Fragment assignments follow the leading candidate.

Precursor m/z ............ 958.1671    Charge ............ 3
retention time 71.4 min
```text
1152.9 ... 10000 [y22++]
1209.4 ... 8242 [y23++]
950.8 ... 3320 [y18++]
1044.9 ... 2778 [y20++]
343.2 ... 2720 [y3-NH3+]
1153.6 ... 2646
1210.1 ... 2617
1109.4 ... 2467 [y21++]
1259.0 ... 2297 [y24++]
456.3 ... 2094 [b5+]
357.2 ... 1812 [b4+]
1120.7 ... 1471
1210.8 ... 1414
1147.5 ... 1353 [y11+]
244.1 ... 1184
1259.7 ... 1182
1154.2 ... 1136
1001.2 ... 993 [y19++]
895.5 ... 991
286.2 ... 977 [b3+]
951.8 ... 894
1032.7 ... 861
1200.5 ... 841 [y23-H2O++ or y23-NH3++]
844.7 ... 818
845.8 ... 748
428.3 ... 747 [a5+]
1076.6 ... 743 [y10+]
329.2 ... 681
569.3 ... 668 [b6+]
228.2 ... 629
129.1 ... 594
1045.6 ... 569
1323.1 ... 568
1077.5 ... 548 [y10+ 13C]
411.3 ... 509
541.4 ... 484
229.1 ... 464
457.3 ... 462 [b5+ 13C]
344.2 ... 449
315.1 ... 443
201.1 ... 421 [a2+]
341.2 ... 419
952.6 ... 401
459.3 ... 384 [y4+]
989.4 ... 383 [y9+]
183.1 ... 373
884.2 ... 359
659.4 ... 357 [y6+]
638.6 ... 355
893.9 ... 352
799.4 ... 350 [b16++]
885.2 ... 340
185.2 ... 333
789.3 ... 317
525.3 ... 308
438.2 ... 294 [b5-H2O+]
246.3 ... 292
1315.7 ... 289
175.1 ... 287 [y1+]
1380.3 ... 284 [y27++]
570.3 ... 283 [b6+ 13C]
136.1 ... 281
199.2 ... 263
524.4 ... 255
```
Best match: IDGAVISESTPIAETIKASSNESLVANR (0.99)
Mods: none; Monoisotopic mass: 2871.4825 Da; Mass error: -1.1 ppm; Intensity explained: 64%; Bond coverage: 16 of 27; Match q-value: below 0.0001; Protein's organism: Mus musculus; Precursor neutral mass: 2871.479 Da; Order not fixed by the main ion series: D2-G3, P11-I16, S20-E22, S23-L24, V25-N27

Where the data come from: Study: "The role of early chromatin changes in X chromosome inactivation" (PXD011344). Source organism: Mus musculus. Enzyme used for proteolysis: trypsin. Spectra from Orbitrap Fusion, fragmentation method HCD. Fragment masses are of low resolution, good to about 0.5 m/z.